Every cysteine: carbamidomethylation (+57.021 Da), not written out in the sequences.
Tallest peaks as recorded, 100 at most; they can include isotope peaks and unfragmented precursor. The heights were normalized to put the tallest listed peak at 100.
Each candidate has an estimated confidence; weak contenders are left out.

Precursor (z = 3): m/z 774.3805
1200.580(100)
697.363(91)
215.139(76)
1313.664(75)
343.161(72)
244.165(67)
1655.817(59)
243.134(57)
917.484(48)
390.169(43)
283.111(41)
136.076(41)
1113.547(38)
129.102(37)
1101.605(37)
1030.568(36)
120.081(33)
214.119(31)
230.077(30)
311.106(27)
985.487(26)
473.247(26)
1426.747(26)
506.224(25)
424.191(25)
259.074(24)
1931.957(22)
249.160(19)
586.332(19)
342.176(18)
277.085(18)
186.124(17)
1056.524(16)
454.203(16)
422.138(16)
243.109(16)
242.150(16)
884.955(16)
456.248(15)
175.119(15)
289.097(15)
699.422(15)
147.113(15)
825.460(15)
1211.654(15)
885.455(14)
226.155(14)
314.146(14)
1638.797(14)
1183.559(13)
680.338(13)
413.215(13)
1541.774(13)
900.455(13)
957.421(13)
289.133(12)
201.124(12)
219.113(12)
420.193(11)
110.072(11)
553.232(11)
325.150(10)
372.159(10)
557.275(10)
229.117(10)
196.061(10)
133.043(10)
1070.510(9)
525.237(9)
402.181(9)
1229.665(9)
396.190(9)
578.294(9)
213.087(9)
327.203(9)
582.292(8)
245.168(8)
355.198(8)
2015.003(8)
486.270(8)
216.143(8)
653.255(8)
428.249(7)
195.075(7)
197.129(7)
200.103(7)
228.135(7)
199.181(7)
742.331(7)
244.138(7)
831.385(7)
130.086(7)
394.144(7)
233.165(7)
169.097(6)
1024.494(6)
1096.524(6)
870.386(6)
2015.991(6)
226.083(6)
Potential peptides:
#1 LEM[Oxidation]YINDILSGACKPNNQPK, probability 0.99
PTMs: oxidation on M3 | Formula: C99H161N27O33S2 | Calculated monoisotopic mass: 2320.1192 Da | Bond coverage: 16 of 19 | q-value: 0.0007 | Precursor neutral mass: 2320.120 Da | Order not fixed by the main ion series: L1-E2, P15-N16, N17-Q18
Fragment annotation: 147.11 is y1, 244.17 is y2, 486.27 is y4, 697.36 is y6, 825.46 is y7, 985.49 is y8, 1056.52 is y9, 1113.55 is y10, 557.28 is y10++, 1200.58 is y11, 1313.66 is y12, 1426.75 is y13, 1541.77 is y14, 1655.82 is y15, 884.96 is y16++, 1931.96 is y17, 243.13 is b2, 390.17 is b3, 553.23 is b4, 129.10 is y1-H2O, 130.09 is y1-NH3, 226.16 is y2-H2O, 355.20 is y3-NH3, 680.34 is y6-NH3, 1096.52 is y10-NH3, 1183.56 is y11-NH3, 1638.80 is y15-NH3, 2015.00 is y18-CH4SO, 372.16 is b3-H2O, 831.39 is b7-CH4SO, 215.14 is a2, 525.24 is a4, 201.12 is LS internal, 228.14 is IN internal, 229.12 is DI internal, 230.08 is ND internal, 243.11 is NQ internal, 259.07 is EM[Oxidation]-H2O internal, 277.09 is EM[Oxidation] internal, 283.11 is M[Oxidation]Y-CO internal, 289.10 is GAC internal, 289.13 is CK internal, 311.11 is M[Oxidation]Y internal, 343.16 is IND internal, 424.19 is M[Oxidation]YI internal, 454.20 is PNNQ internal, 456.25 is INDI internal, 506.22 is YIND internal, 133.04 is immonium C(cam), 136.08 is immonium Y, 216.14 is a2 isotope, 244.14 is b2 isotope, 245.17 is y2 isotope, 885.46 is y16++ isotope, 2015.99 is y18-CH4SO isotope

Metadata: The study's record names Spodoptera frugiperda and Trichoplusia ni. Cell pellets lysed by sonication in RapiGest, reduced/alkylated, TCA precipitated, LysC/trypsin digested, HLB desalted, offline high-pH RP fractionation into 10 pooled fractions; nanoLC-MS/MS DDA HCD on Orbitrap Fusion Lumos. Sample details: strain: Sf21; material: cells; extract: tryptic peptides, high pH reversed-phase prefractionated; method: MaxQuant Andromeda peak list, HCD FTMS. Protease used: trypsin. Fragments with a clear isotope pattern were recalculated as singly charged ions.